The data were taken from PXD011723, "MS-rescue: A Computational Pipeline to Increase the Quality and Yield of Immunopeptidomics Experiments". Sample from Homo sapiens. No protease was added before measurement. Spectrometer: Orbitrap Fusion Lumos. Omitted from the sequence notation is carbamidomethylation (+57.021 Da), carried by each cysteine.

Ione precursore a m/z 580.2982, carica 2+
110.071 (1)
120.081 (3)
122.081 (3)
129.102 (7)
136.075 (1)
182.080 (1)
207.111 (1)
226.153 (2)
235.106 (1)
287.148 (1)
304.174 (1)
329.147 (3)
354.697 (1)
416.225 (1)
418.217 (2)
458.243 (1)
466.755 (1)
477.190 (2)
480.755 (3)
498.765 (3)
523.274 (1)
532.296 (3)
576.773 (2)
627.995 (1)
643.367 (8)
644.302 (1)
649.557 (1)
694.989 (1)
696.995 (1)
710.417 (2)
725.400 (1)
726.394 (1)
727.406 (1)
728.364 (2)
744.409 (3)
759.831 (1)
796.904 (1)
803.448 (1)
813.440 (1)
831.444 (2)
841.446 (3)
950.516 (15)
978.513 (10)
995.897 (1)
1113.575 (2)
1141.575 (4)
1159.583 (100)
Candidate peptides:
#1 FRNPKTSFY - confident
Mods: none
Calculated monoisotopic mass: 1158.5822 Da
Intensity explained: 74%
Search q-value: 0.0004
Source protein: Glycogen debranching enzyme (AGL, P35573)
Location: 751-759
Organism: Homo sapiens
Measured neutral mass: 1158.582 Da
Residues the ladder does not order: F1-R2, P4-K5
Annotated peaks: 120.081 is imm. F, 136.075 is imm. Y, 182.080 is y1+, 287.148 is b2-NH3+, 304.174 is b2+, 329.147 is y2+, 416.225 is b7++, 418.217 is b3+, 480.755 is b8-H2O++, 643.367 is b5+, 726.394 is b6-H2O+, 744.409 is b6+, 803.448 is a7+, 831.444 is b7+, 950.516 is a8+, 978.513 is b8+, 1159.583 is parent+